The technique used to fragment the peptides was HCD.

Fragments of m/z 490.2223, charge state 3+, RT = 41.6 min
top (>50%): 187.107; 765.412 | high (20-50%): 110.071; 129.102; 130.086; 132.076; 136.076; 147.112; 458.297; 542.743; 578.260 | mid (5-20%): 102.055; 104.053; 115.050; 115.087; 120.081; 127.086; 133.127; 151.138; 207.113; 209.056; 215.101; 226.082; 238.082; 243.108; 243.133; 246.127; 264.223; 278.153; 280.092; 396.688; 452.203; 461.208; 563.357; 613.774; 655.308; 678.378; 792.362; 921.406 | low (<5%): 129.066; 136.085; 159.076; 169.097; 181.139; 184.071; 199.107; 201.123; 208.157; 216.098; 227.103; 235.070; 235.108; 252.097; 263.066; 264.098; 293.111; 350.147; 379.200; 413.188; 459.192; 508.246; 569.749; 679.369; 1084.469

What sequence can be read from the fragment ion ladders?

With m/z 490.2223 and charge 3+, the precursor has a neutral mass of 1467.645 Da.

We read the y series from the C-terminus, starting from water plus a proton (19.018):
y1 147.112: +128.094 = K
y2 278.153: +131.041 = M
y3 379.200: +101.047 = T
y4 508.246: +129.046 = E
y5 655.308: +147.062 = F
y6 792.362: +137.054 = H
y7 921.406: +129.044 = E
y8 1084.469: +163.063 = Y
Spacing between the final y ion and MH+: 384.18 = a stretch of undetermined residues

Combined: [384.18]YEHFETMK. These steps give only the mass of each gap.

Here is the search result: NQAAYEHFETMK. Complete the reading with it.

NQAA accounts for the 384.18 gap (calc. 384.176).
Whole peptide: calculated 1467.645 Da, measured 1467.645.

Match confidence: 0.99
Annotated peaks: 102.055 immonium E; 104.053 immonium M; 110.071 immonium H; 120.081 immonium F; 129.102 y1-H2O; 130.086 y1-NH3; 136.076 immonium Y; 147.112 y1; 207.113 int AY-CO; 226.082 b2-NH3; 235.108 int AY; 243.108 b2; 278.153 y2; 293.111 int YE; 379.200 y3; 396.688 y6++; 452.203 y7-H2O++; 461.208 y7++; 508.246 y4; 542.743 y8++; 569.749 y9-NH3++; 578.260 y9++; 613.774 y10++; 655.308 y5; 792.362 y6; 921.406 y7; 1084.469 y8